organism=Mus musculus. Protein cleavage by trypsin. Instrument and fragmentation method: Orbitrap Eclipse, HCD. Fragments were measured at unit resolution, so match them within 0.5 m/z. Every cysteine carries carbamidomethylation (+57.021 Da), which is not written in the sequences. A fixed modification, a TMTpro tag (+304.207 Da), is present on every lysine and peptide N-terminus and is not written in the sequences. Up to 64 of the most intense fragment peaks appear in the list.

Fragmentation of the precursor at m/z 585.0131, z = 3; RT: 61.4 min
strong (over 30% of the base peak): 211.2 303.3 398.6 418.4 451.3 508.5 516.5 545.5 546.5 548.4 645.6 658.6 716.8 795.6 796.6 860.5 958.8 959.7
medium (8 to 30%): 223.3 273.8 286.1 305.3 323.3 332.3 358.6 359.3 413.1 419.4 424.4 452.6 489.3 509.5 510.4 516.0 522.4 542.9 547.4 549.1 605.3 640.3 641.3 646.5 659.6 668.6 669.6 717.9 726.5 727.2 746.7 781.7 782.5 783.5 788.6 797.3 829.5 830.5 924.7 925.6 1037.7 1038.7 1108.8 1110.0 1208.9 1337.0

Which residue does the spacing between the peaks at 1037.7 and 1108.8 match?
A gap of 71.1 fits alanine (A), residue mass 71.0.

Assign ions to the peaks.
303.3 is y2, 398.6 is y6++, 418.4 is b1, 419.4 is b1 M+1, 545.5 is y4, 548.4 is b7++, 605.3 is b8++, 645.6 is b3, 646.5 is b3 M+1, 658.6 is y5, 659.6 is y5 M+1, 668.6 is y11++, 795.6 is y6, 796.6 is y6 M+1, 924.7 is y7, 958.8 is b6, 1037.7 is y8, 1108.8 is y9, 1208.9 is b8

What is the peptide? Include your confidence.
LQVALEHILEQR
Est. probability: 99%
Close rivals: -

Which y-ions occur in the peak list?
y2, y4, y5, y6, y7, y8, y9 and y11.

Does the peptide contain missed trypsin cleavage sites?
There are none.

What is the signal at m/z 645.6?
It is b3 at m/z 645.6: the first 3 residues (LQV), charge 1+.

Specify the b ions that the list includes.
b1, b3, b6, b7 and b8.